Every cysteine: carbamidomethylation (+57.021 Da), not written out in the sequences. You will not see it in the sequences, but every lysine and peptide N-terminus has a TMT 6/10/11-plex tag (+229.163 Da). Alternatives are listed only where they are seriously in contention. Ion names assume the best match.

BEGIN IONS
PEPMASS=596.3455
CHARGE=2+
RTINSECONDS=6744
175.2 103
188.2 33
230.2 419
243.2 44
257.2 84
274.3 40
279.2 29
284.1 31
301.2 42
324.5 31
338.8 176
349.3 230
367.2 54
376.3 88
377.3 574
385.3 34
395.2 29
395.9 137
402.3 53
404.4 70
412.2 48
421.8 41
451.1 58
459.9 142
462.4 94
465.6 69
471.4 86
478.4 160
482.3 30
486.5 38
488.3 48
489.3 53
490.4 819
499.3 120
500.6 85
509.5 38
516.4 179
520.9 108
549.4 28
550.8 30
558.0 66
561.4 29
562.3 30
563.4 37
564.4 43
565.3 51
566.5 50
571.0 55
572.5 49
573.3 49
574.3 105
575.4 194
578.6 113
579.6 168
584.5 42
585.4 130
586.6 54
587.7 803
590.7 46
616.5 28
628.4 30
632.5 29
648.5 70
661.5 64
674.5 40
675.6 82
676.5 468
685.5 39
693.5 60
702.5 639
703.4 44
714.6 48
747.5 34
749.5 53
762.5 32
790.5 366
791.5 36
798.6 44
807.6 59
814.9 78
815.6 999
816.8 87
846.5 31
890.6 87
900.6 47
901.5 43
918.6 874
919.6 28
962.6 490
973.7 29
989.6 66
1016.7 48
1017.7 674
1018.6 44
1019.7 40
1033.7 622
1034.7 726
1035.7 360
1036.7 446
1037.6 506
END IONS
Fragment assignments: y(1) +R (175.2), y(2) +V (274.3), y(3) +Q (402.3), y(4) +N (516.4), y(5) +W (702.5), y(6) +L (815.6), b(1) +F (377.3), b(2) +L (490.4), b(3) +W (676.5), b(4) +N (790.5), b(5) +Q (918.6), b(6) +V (1017.7), y(2)-NH3 (257.2), y(3)-NH3 (385.3), y(4)-NH3 (499.3), b(5)-H2O (900.6), a(1) (349.3), a(2) (462.4), a(3) (648.5), a(4) (762.5), a(5) (890.6), a(6) (989.6), prec-H2O++ (587.7), y(5) isotope (703.4), b(4) isotope (791.5), y(6) isotope (816.8), b(5) isotope (919.6), b(6) isotope (1018.6)
Call: FLWNQVR
Confidence in the match: 0.99
Competing matches: none close
Calculated mass: 1190.6763 Da
Mass error: +0.1 ppm
Cleavages seen: 6 of 6
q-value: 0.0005
Protein's organism: Homo sapiens
Observed mass: 1190.676 Da
Order not fixed by the main ion series: none

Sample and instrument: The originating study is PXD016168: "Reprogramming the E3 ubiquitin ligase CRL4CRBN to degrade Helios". The origin of the sample is Homo sapiens. Sample details: run type: fraction series; strain: Jurkat; material: cells; health: T-cell acute lymphoblastic leukemia cell line; time: 4 hours; tmt channels: vehicle (DMSO) x3, ALV1 1 µM, ALV2 1 µM; fraction: 18. Protease used: trypsin. Instrument: Orbitrap Fusion Lumos; fragmentation: CID. Fragment m/z values are accurate only to about 0.5.